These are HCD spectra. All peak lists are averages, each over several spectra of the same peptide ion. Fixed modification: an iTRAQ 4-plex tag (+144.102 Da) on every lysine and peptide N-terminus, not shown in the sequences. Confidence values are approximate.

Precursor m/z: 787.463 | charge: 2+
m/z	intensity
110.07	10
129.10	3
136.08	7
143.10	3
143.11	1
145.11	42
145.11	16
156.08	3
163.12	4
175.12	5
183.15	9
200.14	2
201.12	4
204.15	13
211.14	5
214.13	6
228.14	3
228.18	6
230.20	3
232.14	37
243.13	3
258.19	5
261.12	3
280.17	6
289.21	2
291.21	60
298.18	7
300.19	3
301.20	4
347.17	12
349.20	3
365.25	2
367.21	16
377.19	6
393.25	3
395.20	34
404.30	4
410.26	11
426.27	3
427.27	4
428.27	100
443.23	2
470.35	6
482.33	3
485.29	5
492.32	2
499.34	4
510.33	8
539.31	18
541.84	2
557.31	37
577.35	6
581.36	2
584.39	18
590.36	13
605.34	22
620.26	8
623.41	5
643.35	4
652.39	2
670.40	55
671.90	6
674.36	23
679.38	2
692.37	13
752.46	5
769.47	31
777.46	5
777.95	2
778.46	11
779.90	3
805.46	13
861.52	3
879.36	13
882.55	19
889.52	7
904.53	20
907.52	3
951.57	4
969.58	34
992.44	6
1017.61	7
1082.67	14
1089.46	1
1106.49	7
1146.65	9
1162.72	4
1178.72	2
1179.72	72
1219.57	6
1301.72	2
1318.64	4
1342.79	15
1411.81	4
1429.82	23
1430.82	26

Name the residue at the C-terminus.
Lysine, K.

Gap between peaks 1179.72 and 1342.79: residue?
Delta = 163.07; match: tyrosine (Y) (residue mass 163.06).

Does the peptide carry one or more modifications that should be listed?
Nope.

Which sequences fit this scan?
SYPLSLVLEHK
Certainty: confident

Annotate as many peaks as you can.
110.07 imm(H) | 136.08 imm(Y) | 145.11 whole tag | 183.15 internal PL-CO | 201.12 internal LS | 204.15 a1 | 211.14 internal PL | 232.14 b1 | 243.13 internal LE | 261.12 internal YP | 280.17 internal PLS-H2O | 291.21 y1 | 298.18 internal PLS | 300.19 internal SLV | 367.21 a2 | 377.19 b2-H2O | 395.20 b2 | 410.26 y2-H2O | 428.27 y2 | 485.29 y7(2+) | 510.33 internal PLSLV | 539.31 y3-H2O | 541.84 y8(2+) | 557.31 y3 | 577.35 a4 | 581.36 y9-H2O(2+) | 590.36 y9(2+) | 605.34 b4 | 623.41 internal PLSLVL | 652.39 y4-H2O | 670.40 y4 | 671.90 y10(2+) | 674.36 b5-H2O | 692.37 b5 | 769.47 y5 | 777.46 a6 | 778.46 precursor-H2O(2+) | 805.46 b6 | 882.55 y6 | 904.53 b7 | 951.57 y7-H2O | 969.58 y7 | 1017.61 b8 | 1082.67 y8 | 1146.65 b9 | 1179.72 y9 | 1342.79 y10

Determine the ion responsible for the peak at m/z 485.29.
You are looking at y7(2+) at m/z 485.29, which corresponds to the last 7 residues (SLVLEHK), charge 2+.